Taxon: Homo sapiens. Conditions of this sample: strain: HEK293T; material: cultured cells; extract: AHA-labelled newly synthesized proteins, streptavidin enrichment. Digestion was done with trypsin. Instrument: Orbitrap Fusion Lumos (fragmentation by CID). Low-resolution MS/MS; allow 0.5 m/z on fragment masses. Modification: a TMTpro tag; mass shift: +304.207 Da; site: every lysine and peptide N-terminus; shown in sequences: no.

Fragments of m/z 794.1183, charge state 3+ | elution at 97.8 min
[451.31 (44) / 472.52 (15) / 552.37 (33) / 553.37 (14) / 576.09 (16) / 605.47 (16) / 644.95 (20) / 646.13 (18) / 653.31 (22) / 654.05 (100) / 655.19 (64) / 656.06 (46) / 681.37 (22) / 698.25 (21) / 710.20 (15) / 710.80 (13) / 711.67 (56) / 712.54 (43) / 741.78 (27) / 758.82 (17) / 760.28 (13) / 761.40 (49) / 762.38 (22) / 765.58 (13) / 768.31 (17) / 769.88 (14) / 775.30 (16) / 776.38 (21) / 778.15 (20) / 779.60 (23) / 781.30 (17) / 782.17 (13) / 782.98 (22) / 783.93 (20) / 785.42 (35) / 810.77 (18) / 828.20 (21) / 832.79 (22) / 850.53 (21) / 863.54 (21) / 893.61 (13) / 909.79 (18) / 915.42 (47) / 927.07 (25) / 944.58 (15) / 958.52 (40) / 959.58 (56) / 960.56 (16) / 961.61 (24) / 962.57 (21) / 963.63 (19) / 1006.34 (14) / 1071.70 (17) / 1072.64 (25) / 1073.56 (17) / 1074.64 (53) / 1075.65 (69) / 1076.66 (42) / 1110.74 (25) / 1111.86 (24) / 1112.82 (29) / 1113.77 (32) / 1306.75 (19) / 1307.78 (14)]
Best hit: DLLDTVLPHLYN(deam)ETK (prob. 90%)
PTMs: deamidation on N12; Chemical formula: C96[13C]14H176N20[15N]4O33; Calculated mass: 2379.3183 Da; Explained intensity: 36%; Source protein: Cullin-associated NEDD8-dissociated protein 1 (CAND1, Q86VP6); Protein's organism: Homo sapiens; Measured neutral mass: 2379.333 Da; Residues whose order the peaks leave open: D1-D4, T5-V6, Y11-N12
Annotation:
[451.31 (44) y1 / 472.52 (15) ? / 552.37 (33) y2 / 553.37 (14) y2 isotope / 576.09 (16) ? / 605.47 (16) y7^2 / 644.95 (20) ? / 646.13 (18) ? / 653.31 (22) ? / 654.05 (100) y8^2 / 655.19 (64) ? / 656.06 (46) ? / 681.37 (22) y3 / 698.25 (21) ? / 710.20 (15) ? / 710.80 (13) ? / 711.67 (56) b10^2 / 712.54 (43) ? / 741.78 (27) ? / 758.82 (17) ? / 760.28 (13) ? / 761.40 (49) b4 / 762.38 (22) b4 isotope / 765.58 (13) ? / 768.31 (17) ? / 769.88 (14) ? / 775.30 (16) ? / 776.38 (21) ? / 778.15 (20) ? / 779.60 (23) ? / 781.30 (17) ? / 782.17 (13) ? / 782.98 (22) ? / 783.93 (20) ? / 785.42 (35) ? / 810.77 (18) y11^2 / 828.20 (21) ? / 832.79 (22) ? / 850.53 (21) b12^2 / 863.54 (21) ? / 893.61 (13) ? / 909.79 (18) ? / 915.42 (47) ? / 927.07 (25) ? / 944.58 (15) ? / 958.52 (40) ? / 959.58 (56) y5 / 960.56 (16) y5 isotope / 961.61 (24) b6 / 962.57 (21) ? / 963.63 (19) ? / 1006.34 (14) ? / 1071.70 (17) ? / 1072.64 (25) y6 / 1073.56 (17) y6 isotope / 1074.64 (53) b7 / 1075.65 (69) ? / 1076.66 (42) ? / 1110.74 (25) ? / 1111.86 (24) ? / 1112.82 (29) ? / 1113.77 (32) ? / 1306.75 (19) y8 / 1307.78 (14) y8 isotope]